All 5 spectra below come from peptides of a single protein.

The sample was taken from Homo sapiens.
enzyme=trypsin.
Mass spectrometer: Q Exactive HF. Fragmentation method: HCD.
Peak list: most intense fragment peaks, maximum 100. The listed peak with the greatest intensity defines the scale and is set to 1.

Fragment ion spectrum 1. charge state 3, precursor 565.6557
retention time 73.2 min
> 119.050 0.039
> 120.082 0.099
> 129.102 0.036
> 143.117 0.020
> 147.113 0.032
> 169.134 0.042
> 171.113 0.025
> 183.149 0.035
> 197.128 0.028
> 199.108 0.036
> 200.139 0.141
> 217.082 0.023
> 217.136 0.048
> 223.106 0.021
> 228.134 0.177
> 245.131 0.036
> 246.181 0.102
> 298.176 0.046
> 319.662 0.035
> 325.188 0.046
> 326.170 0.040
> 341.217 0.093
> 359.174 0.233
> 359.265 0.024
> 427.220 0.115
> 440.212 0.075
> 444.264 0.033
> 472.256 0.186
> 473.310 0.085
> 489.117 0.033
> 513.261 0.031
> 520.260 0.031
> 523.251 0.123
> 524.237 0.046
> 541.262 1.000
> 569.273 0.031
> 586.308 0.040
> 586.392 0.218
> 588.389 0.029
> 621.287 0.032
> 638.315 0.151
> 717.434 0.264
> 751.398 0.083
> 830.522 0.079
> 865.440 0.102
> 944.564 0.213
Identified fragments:
| m/z | ion |
|---|---|
| 147.113 | y1+ |
| 246.181 | y2+ |
| 359.265 | y3+ |
| 473.310 | y4+ |
| 586.392 | y5+ |
| 717.434 | y6+ |
| 830.522 | y7+ |
| 944.564 | y8+ |
| 199.108 | b2+ |
| 298.176 | b3+ |
| 427.220 | b4+ |
| 541.262 | b5+ |
| 638.315 | b6+ |
| 751.398 | b7+ |
| 865.440 | b8+ |
| 129.102 | y1-H2O+ |
| 523.251 | b5-H2O+ |
| 524.237 | b5-NH3+ |
| 621.287 | b6-NH3+ |
| 171.113 | a2+ |
| 169.134 | int PV-CO |
| 197.128 | int PV |
| 200.139 | int LN-CO |
| 217.136 | int IM-CO |
| 228.134 | int LN |
| 245.131 | int IM |
| 325.188 | int NPL |
| 326.170 | int PVE |
| 341.217 | int LNI |
| 359.174 | int NIM |
| 440.212 | int PVEN |
| 472.256 | int LNIM |
ID: TPVENPLNIMLNIVK
ID confidence: 98%

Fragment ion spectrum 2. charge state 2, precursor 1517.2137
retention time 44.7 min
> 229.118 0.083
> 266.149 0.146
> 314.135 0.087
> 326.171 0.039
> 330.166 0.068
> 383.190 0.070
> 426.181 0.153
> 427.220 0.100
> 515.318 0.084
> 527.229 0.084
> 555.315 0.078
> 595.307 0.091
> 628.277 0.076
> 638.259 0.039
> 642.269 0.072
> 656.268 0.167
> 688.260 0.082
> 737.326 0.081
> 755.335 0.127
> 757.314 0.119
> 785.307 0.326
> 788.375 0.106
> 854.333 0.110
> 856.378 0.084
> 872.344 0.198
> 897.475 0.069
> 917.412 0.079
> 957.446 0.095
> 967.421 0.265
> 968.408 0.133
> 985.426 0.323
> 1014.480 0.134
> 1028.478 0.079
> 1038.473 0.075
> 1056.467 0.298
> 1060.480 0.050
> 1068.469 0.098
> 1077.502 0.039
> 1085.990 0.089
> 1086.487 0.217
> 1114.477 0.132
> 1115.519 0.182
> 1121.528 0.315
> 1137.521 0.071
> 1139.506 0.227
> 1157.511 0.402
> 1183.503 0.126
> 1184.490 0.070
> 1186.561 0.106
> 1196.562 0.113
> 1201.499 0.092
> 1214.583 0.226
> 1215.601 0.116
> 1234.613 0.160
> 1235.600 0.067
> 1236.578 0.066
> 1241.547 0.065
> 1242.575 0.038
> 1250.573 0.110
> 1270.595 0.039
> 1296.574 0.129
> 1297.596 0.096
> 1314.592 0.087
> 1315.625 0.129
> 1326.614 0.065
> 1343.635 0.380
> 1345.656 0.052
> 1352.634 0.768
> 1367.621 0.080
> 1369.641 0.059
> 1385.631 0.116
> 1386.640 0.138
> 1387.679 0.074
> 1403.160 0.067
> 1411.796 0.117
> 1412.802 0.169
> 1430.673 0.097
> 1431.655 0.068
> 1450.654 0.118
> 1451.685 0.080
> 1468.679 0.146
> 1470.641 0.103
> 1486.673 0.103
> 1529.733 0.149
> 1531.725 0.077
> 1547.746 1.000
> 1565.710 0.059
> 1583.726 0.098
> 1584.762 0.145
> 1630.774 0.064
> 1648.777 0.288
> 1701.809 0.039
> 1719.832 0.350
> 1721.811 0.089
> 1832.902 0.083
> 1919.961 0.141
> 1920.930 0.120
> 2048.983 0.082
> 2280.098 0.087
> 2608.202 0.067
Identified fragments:
| m/z | ion |
|---|---|
| 1121.528 | y10+ |
| 1234.613 | y11+ |
| 1547.746 | y14+ |
| 1648.777 | y15+ |
| 1719.832 | y16+ |
| 1832.902 | y17+ |
| 1919.961 | y18+ |
| 2048.983 | y19+ |
| 1352.634 | y25++ |
| 1403.160 | y26++ |
| 229.118 | b2+ |
| 330.166 | b3+ |
| 427.220 | b4+ |
| 595.307 | b6+ |
| 755.335 | b7+ |
| 856.378 | b8+ |
| 985.426 | b9+ |
| 1114.477 | b10+ |
| 1201.499 | b11+ |
| 1314.592 | b12+ |
| 1385.631 | b13+ |
| 1486.673 | b14+ |
| 1583.726 | b15+ |
| 1250.573 | b23++ |
| 1345.656 | y12-H2O+ |
| 1529.733 | y14-H2O+ |
| 1630.774 | y15-H2O+ |
| 1701.809 | y16-H2O+ |
| 1343.635 | y25-H2O++ |
| 1451.685 | y27-H2O++ |
| 737.326 | b7-H2O+ |
| 967.421 | b9-H2O+ |
| 1183.503 | b11-H2O+ |
| 1296.574 | b12-H2O+ |
| 1367.621 | b13-H2O+ |
| 1468.679 | b14-H2O+ |
| 1565.710 | b15-H2O+ |
| 1241.547 | b23-H2O++ |
| 266.149 | int PPA |
| 314.135 | int DTP |
| 426.181 | int PPAC(+57.02) |
| 527.229 | int PPAC(+57.02)T |
| 555.315 | int PSEIK |
| 656.268 | int PPAC(+57.02)TE |
| 688.260 | int PAC(+57.02)TEE |
| 1386.640 | b13+ 13C |
ID: IDTPPAC(+57.02)TEESIATPSEIKTENDTVESV
ID confidence: 99%

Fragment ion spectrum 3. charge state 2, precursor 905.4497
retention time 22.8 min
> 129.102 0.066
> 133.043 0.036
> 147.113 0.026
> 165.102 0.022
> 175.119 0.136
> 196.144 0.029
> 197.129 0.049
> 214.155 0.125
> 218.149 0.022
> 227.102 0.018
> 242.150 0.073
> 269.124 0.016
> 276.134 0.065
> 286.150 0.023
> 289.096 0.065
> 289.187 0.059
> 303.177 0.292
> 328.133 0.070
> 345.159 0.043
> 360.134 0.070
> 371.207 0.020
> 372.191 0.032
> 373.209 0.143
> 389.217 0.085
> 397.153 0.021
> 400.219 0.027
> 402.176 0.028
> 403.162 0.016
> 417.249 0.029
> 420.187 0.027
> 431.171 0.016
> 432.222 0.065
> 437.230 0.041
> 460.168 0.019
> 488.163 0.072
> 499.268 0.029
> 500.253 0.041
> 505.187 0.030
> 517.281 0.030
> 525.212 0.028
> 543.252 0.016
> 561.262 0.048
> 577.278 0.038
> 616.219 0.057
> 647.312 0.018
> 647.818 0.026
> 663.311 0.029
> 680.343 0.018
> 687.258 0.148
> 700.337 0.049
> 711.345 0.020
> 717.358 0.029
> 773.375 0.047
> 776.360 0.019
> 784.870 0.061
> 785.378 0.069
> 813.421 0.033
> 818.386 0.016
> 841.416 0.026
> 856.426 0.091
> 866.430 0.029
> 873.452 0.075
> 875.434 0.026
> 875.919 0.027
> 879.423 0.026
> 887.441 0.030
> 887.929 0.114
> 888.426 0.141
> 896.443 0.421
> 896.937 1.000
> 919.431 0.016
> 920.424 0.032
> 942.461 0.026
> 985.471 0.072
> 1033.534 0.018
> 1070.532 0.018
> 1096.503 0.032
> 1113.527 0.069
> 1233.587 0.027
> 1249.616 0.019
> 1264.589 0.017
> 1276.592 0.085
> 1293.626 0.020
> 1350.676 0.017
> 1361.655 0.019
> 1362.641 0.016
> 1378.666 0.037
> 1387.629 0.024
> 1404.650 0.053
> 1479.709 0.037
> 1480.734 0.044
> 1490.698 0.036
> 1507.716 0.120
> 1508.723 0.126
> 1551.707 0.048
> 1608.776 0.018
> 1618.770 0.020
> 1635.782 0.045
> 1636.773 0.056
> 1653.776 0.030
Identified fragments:
| m/z | ion |
|---|---|
| 175.119 | y1+ |
| 303.177 | y2+ |
| 432.222 | y3+ |
| 561.262 | y4+ |
| 717.358 | y5+ |
| 873.452 | y7+ |
| 437.230 | y7++ |
| 1293.626 | y10+ |
| 647.312 | y10++ |
| 711.345 | y11++ |
| 784.870 | y12++ |
| 841.416 | y13++ |
| 242.150 | b2+ |
| 389.217 | b3+ |
| 517.281 | b4+ |
| 680.343 | b5+ |
| 1249.616 | b10+ |
| 1378.666 | b11+ |
| 1507.716 | b12+ |
| 1635.782 | b13+ |
| 818.386 | b13++ |
| 286.150 | y2-NH3+ |
| 543.252 | y4-H2O+ |
| 700.337 | y5-NH3+ |
| 856.426 | y7-NH3+ |
| 985.471 | y8-NH3+ |
| 1113.527 | y9-NH3+ |
| 1276.592 | y10-NH3+ |
| 1404.650 | y11-NH3+ |
| 1551.707 | y12-NH3+ |
| 776.360 | y12-NH3++ |
| 371.207 | b3-H2O+ |
| 372.191 | b3-NH3+ |
| 499.268 | b4-H2O+ |
| 500.253 | b4-NH3+ |
| 663.311 | b5-NH3+ |
| 919.431 | b7-H2O+ |
| 920.424 | b7-NH3+ |
| 1361.655 | b11-NH3+ |
| 1490.698 | b12-NH3+ |
| 1618.770 | b13-NH3+ |
| 214.155 | a2+ |
| 1350.676 | a11+ |
| 896.443 | prec-H2O++ |
| 896.937 | prec-NH3++ |
| 276.134 | int FQ |
| 420.187 | int QYQ |
| 647.818 | y10++ 13C |
| 785.378 | y12++ 13C |
| 1508.723 | b12+ 13C |
| 1636.773 | b13+ 13C |
ID: QLFQYQEGVREEQR
ID confidence: 99%

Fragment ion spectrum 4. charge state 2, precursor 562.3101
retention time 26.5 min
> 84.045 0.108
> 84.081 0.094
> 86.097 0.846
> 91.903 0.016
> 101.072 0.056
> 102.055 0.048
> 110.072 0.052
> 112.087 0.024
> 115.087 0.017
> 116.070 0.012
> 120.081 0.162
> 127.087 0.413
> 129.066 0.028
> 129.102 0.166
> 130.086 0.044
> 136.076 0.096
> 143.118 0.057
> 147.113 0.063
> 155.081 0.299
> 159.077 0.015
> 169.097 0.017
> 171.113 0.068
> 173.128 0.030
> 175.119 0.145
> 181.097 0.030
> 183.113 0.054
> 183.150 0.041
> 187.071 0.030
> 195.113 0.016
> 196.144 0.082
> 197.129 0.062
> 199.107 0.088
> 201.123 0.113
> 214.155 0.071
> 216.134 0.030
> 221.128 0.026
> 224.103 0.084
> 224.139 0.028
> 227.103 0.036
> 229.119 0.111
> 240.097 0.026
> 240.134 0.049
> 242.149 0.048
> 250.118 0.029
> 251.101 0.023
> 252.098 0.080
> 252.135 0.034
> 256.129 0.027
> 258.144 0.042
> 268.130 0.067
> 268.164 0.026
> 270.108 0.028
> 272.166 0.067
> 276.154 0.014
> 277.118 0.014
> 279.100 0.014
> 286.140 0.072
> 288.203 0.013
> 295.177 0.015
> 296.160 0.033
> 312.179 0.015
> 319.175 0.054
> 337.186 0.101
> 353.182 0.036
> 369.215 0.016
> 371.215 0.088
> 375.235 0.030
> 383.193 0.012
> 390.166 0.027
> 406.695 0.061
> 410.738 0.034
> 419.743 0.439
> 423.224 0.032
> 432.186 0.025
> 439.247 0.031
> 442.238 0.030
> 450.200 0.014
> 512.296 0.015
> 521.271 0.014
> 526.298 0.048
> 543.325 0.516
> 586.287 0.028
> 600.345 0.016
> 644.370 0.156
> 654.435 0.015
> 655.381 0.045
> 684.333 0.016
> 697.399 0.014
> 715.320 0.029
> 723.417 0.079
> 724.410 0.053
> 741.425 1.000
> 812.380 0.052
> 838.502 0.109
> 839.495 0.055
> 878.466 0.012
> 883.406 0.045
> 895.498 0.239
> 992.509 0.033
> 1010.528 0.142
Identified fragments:
| m/z | ion |
|---|---|
| 175.119 | y1+ |
| 288.203 | y2+ |
| 375.235 | y3+ |
| 543.325 | y5+ |
| 272.166 | y5++ |
| 644.370 | y6+ |
| 741.425 | y7+ |
| 371.215 | y7++ |
| 419.743 | y8++ |
| 895.498 | y9+ |
| 1010.528 | y10+ |
| 229.119 | b2+ |
| 286.140 | b3+ |
| 383.193 | b4+ |
| 526.298 | y5-NH3+ |
| 723.417 | y7-H2O+ |
| 410.738 | y8-H2O++ |
| 878.466 | y9-NH3+ |
| 439.247 | y9-H2O++ |
| 992.509 | y10-H2O+ |
| 268.130 | b3-H2O+ |
| 201.123 | a2+ |
| 258.144 | a3+ |
| 127.087 | int GP-CO |
| 155.081 | int GP |
| 159.077 | int AS |
| 169.097 | int PA |
| 171.113 | int PT-CO |
| 181.097 | int PT-H2O |
| 195.113 | int PP |
| 199.107 | int PT |
| 252.135 | int GPP |
| 256.129 | int PAS |
| 270.108 | int DGP |
| 296.160 | int PPT |
| 353.182 | int GPPT |
| 369.215 | int PASL |
| 86.097 | imm L/I |
| 112.087 | imm R-NH3 |
ID: IDGPPTPASLR
ID confidence: 99%

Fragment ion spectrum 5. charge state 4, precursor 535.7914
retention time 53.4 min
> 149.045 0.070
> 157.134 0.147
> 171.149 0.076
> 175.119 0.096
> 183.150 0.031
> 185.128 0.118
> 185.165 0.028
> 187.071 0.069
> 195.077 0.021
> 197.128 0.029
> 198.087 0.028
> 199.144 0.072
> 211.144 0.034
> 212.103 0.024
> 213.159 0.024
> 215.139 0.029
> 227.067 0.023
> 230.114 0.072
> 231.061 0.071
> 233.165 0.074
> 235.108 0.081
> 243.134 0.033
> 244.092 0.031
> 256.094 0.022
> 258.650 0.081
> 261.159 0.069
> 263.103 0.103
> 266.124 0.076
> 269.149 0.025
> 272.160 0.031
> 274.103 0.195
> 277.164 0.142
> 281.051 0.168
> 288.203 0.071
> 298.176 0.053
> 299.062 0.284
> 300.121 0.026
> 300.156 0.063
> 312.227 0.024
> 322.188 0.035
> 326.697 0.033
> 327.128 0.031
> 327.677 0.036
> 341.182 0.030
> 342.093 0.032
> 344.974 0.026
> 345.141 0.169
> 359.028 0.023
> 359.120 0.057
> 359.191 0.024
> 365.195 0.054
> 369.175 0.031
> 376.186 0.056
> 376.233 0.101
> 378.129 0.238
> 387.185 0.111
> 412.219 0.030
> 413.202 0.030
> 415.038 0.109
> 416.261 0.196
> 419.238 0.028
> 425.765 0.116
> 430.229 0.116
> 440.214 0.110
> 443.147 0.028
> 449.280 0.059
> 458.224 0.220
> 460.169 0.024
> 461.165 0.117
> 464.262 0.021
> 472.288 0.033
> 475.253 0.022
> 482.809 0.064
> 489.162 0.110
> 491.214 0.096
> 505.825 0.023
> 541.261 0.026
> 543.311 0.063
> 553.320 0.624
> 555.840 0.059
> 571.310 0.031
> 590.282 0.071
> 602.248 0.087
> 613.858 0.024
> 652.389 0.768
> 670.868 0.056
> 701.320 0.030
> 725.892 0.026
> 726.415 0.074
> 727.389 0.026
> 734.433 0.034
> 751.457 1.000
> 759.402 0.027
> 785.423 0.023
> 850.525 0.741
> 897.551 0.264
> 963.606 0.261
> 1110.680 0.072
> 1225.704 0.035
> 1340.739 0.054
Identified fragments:
| m/z | ion |
|---|---|
| 175.119 | y1+ |
| 288.203 | y2+ |
| 416.261 | y3+ |
| 553.320 | y4+ |
| 277.164 | y4++ |
| 652.389 | y5+ |
| 326.697 | y5++ |
| 751.457 | y6+ |
| 376.233 | y6++ |
| 850.525 | y7+ |
| 425.765 | y7++ |
| 963.606 | y8+ |
| 1110.680 | y9+ |
| 555.840 | y9++ |
| 1225.704 | y10+ |
| 1340.739 | y11+ |
| 670.868 | y11++ |
| 785.423 | y13++ |
| 185.128 | b2+ |
| 272.160 | b3+ |
| 458.224 | b5+ |
| 571.310 | b6+ |
| 734.433 | y6-NH3+ |
| 725.892 | y12-H2O++ |
| 440.214 | b5-H2O+ |
| 157.134 | a2+ |
| 430.229 | a5+ |
| 543.311 | a6+ |
| 171.149 | int VV-CO |
| 185.165 | int LV-CO |
| 187.071 | int GE |
| 197.128 | int IT-H2O |
| 199.144 | int VV |
| 212.103 | int TQ-H2O |
| 213.159 | int LV |
| 215.139 | int IT |
| 230.114 | int TQ |
| 231.061 | int DD |
| 233.165 | int FL-CO |
| 235.108 | int DF-CO |
| 243.134 | int EI |
| 244.092 | int QD |
| 256.094 | int SGE-H2O |
| 261.159 | int FL |
| 263.103 | int DF |
| 266.124 | int HQ |
| 274.103 | int SGE |
| 300.156 | int GEI |
| 312.227 | int LVV |
| 327.128 | int TQD-H2O |
| 345.141 | int TQD |
| 359.120 | int QDD |
| 365.195 | int VHQ |
| 376.186 | int DFL |
| 378.129 | int DDF |
| 387.185 | int SGEI |
| 460.169 | int TQDD |
| 464.262 | int VVHQ |
| 475.253 | int DFLV |
| 491.214 | int DDFL |
ID: LASGEITQDDFLVVVHQIR
ID confidence: 99%

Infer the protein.
Pre-mRNA cleavage complex 2 protein Pcf11 (PCF11, O94913).